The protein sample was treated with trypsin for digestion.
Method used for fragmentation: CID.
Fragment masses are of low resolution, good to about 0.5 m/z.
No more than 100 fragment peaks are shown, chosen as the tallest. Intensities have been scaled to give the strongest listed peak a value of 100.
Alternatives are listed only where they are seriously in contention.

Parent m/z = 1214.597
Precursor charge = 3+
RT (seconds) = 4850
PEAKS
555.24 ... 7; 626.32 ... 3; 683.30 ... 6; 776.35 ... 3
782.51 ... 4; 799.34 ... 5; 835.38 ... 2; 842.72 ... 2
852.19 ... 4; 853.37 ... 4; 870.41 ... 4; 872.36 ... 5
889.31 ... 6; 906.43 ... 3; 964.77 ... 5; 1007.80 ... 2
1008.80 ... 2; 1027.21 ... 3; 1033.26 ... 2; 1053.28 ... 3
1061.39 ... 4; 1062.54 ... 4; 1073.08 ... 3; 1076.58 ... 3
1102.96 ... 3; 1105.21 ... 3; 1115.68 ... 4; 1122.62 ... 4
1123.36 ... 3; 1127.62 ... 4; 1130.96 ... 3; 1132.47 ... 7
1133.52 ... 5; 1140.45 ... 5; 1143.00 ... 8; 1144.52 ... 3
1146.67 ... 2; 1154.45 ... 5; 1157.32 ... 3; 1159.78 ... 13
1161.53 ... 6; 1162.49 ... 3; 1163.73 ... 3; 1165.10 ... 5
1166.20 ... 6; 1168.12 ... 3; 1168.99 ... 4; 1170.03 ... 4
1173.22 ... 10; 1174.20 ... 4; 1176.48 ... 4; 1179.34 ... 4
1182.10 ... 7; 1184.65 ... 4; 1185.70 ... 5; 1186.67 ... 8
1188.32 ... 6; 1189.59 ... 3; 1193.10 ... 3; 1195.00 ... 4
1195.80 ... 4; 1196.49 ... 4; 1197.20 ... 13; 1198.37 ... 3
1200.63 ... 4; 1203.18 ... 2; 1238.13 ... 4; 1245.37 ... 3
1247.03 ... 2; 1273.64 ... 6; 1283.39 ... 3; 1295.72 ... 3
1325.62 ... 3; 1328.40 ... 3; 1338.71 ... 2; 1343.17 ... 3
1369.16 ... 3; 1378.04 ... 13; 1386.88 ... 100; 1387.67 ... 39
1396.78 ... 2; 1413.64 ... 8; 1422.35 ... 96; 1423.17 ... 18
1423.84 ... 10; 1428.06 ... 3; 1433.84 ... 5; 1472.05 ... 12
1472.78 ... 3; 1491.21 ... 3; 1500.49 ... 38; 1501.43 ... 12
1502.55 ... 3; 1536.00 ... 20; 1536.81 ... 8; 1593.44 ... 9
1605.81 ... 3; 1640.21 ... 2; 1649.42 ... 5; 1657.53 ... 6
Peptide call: QSLQDAGVAPEEVNYINAHATSTLAGDLAEMNAIK
Confidence: 0.99
Mods: none; Observed mass: 3640.769 Da
Peak annotations: y7 = 776.35, y11 = 1132.47, y16 = 1605.81, y22^2 = 1159.78, y26^2 = 1386.88, y27^2 +A = 1422.35, y28^2 +V = 1472.05, y29^2 +G = 1500.49, y30^2 +A = 1536.00, y31^2 +D = 1593.44, b8 = 799.34, b9 +A = 870.41, y26-18^2 or y26-17^2 = 1378.04, y11 M+1 = 1133.52